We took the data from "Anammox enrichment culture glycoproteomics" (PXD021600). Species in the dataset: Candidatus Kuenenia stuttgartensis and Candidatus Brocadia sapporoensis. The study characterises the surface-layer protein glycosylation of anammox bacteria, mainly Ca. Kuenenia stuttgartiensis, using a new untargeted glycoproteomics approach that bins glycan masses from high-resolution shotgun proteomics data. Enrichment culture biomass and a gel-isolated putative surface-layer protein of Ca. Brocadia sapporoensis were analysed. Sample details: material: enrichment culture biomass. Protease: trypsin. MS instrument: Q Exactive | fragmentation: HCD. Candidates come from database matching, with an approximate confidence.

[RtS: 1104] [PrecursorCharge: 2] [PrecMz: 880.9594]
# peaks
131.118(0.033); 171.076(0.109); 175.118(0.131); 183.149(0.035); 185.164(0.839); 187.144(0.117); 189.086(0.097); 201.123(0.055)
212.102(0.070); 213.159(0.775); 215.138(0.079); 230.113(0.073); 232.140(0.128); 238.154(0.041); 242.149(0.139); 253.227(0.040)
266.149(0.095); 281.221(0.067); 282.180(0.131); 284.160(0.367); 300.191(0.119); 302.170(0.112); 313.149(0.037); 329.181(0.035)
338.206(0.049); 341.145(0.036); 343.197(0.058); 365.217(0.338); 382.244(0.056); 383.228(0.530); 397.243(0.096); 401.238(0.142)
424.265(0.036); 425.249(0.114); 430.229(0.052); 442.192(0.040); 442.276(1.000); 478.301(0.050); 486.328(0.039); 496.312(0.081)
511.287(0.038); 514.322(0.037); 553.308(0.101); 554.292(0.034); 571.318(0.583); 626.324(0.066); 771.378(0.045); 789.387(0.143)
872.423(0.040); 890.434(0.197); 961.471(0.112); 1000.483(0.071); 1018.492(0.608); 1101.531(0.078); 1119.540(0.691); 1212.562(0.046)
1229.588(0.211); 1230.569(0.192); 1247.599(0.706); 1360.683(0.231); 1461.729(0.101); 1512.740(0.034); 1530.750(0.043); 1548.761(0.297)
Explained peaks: 175.118 -> y1, 232.140 -> y2, 442.276 -> y4, 571.318 -> y5, 789.387 -> y6, 890.434 -> y7, 961.471 -> y8, 1018.492 -> y9, 1119.540 -> y10, 1247.599 -> y11, 1360.683 -> y12, 1461.729 -> y13, 1548.761 -> y14, 213.159 -> b2, 300.191 -> b3, 401.238 -> b4, 514.322 -> b5, 424.265 -> y4-18, 425.249 -> y4-17, 553.308 -> y5-18, 554.292 -> y5-17, 771.378 -> y6-18, 872.423 -> y7-18, 1000.483 -> y9-18, 1101.531 -> y10-18, 1229.588 -> y11-18, 1230.569 -> y11-17, 1530.750 -> y14-18, 282.180 -> b3-18, 383.228 -> b4-18, 496.312 -> b5-18, 1512.740 -> b14-17, 185.164 -> a2, 486.328 -> a5, 171.076 -> internal-ST-18, 187.144 -> internal-TI-28, 189.086 -> internal-ST, 201.123 -> internal-IS, 212.102 -> internal-QT-18, 215.138 -> internal-TI, 230.113 -> internal-QT, 242.149 -> internal-IQ, 284.160 -> internal-IST-18, 302.170 -> internal-IST, 343.197 -> internal-TIQ, 430.229 -> internal-STIQ
Interpretation: VISTIQTGATW(+31.99)EPLGR (90%)
Formula: C77H125N21O26; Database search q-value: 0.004; Neutral mass: 1759.904 Da